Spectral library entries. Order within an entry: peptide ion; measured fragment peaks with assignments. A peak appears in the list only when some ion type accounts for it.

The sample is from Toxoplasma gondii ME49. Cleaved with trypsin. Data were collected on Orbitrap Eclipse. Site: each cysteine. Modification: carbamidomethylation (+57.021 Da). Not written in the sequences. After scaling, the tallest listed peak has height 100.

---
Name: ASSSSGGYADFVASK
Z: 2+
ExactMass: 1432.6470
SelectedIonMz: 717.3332
mz_values: [1014.4886, 737.3834, 1101.5178, 957.4665, 305.1814, 228.0973, 900.4408, 666.3458, 159.0755, 551.3207, 234.1444, 404.2496, 131.0808, 157.0601, 136.0754, 129.1016, 147.1125, 1275.5834, 175.0710, 147.0760, 315.1300, 216.1339, 542.2584, 130.0868]
intensity_values: [100, 71, 67, 53, 50, 42, 36, 35, 35, 29, 27, 26, 22, 20, 20, 20, 16, 16, 16, 14, 12, 11, 10, 8]
ion: ["y10", "y7", "y11", "y9", "y3", "b3-H2O", "y8", "y6", "b2", "y5", "y2", "y4", "a2", "int. SS-H2O", "Imm-Y", "y1-H2O", "y1", "y13", "int. SS", "int. SS-CO", "b4-H2O", "y2-H2O", "y11-H2O 2+", "y1-NH3"]
How sure: firm, 99%